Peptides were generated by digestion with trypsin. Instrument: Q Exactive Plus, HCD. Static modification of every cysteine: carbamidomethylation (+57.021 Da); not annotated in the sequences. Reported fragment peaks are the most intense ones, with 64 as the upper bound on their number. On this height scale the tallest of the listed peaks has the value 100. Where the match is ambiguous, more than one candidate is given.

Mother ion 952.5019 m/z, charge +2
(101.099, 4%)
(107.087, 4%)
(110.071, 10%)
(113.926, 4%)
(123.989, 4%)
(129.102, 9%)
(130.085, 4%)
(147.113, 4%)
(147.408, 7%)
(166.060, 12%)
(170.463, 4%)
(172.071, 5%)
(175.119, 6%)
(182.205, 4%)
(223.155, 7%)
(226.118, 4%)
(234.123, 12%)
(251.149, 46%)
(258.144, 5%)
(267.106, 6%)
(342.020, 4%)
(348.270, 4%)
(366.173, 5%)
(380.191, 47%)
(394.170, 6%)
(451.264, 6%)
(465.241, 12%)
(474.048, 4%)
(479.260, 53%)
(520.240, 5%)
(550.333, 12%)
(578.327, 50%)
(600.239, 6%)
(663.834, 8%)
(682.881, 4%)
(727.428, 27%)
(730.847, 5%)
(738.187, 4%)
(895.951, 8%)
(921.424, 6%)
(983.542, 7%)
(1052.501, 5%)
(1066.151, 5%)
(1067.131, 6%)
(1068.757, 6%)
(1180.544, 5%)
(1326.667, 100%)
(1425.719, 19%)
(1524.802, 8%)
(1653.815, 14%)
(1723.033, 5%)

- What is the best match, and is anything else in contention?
  IHEVVPMDQQPELLQK (confidence 0.99)

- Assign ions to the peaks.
  110.07: Imm-H, 129.10: y1-H2O, 130.09: y1-NH3, 147.11: y1, 223.16: a2, 226.12: int QP, 251.15: b2, 258.14: y2-NH3, 267.11: int HE, 366.17: int HEV, 380.19: b3, 451.26: a4, 465.24: int HEVV, 479.26: b4, 550.33: a5, 578.33: b5, 600.24: int PMDQQ, 663.83: y11²⁺, 727.43: y6, 895.95: y15²⁺, 983.54: y8, 1326.67: y11, 1425.72: y12, 1524.80: y13

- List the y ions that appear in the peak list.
  y1, y6, y8, y11, y12, y13 and y15.

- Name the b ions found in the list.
  b2, b3, b4 and b5.

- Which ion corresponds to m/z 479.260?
  The signal at m/z 479.260 corresponds to b4, namely the first 4 residues (IHEV), charge 1+.